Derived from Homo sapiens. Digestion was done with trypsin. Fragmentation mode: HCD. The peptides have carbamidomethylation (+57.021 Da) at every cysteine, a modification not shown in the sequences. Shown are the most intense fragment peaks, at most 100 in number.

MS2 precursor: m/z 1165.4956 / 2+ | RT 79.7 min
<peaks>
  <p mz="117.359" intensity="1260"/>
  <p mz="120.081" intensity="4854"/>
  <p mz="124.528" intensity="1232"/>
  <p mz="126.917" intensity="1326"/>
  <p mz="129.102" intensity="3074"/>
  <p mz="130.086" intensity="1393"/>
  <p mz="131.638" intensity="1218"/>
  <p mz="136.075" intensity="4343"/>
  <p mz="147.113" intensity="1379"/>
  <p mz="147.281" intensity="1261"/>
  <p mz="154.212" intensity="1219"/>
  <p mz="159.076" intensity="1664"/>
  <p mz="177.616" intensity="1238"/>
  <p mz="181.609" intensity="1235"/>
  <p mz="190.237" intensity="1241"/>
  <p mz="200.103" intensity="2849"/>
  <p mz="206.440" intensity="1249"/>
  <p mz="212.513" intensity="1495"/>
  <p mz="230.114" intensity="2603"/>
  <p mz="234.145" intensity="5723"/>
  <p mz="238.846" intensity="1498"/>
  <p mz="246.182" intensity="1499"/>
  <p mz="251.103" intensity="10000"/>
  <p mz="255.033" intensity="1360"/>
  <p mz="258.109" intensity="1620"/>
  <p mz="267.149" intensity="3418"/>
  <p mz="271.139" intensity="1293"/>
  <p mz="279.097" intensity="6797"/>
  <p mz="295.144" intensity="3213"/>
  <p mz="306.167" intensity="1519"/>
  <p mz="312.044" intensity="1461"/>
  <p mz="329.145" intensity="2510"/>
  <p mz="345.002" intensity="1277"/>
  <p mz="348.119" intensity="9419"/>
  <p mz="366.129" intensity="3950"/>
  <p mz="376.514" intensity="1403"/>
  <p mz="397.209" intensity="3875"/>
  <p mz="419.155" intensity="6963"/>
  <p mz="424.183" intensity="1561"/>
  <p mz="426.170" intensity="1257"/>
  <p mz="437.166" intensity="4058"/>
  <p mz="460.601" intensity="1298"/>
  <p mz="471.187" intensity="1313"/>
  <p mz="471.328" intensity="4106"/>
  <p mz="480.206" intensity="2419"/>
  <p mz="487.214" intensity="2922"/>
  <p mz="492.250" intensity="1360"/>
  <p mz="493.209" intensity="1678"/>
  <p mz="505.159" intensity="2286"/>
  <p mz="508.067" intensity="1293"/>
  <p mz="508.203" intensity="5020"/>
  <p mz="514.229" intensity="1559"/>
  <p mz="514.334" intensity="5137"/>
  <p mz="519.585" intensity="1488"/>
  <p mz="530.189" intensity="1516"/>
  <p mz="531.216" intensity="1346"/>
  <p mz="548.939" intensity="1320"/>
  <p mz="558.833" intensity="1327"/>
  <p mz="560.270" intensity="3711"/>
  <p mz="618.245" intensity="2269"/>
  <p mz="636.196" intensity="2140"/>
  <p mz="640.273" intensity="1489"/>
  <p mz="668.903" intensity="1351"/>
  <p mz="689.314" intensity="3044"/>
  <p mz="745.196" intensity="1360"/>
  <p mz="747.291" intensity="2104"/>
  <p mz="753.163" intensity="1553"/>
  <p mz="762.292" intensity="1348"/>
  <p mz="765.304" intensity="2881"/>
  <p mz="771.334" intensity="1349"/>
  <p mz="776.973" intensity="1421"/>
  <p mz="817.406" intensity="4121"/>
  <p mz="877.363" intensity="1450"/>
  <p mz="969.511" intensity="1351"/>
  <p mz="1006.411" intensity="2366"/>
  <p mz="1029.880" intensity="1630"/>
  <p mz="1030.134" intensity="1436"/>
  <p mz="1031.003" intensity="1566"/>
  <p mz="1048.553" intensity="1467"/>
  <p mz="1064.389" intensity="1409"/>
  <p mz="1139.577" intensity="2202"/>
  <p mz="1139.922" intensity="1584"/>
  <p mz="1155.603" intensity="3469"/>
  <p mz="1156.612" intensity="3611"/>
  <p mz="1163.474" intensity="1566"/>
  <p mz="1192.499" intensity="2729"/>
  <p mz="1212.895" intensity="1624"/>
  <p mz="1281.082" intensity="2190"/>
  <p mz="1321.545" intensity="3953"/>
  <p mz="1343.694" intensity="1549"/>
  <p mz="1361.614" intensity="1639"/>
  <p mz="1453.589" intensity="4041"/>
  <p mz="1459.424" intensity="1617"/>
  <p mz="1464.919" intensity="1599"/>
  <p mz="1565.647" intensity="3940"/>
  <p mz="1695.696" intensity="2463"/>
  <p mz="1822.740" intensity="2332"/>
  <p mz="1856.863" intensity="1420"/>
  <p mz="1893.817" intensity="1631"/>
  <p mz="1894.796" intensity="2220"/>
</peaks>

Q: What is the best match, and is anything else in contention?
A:
1) DYSAAQELMEDEMKEYYSK, probability 99%

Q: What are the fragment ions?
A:
a2: 251.103
b3-H2O: 348.119
b4-H2O: 419.155
b2: 279.097
y2: 234.145
b5: 508.203
imm Y: 136.075
y6: 817.406
b4: 437.166
b3: 366.129
y3: 397.209
y4: 560.270
y1-H2O: 129.102
y5: 689.314
b7: 765.304
SAA internal: 230.114
AQE internal: 329.145
a5: 480.206
MEDE internal: 505.159
b6-H2O: 618.245
b7-H2O: 747.291
y15: 1893.817
y1-NH3: 130.086
y1: 147.113
AAQ internal: 271.139

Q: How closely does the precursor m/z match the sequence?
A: Compared with the calculated m/z (1165.4956), the error amounts to 0.0 ppm.

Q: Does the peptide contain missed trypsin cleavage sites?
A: 1 skipped, after K14.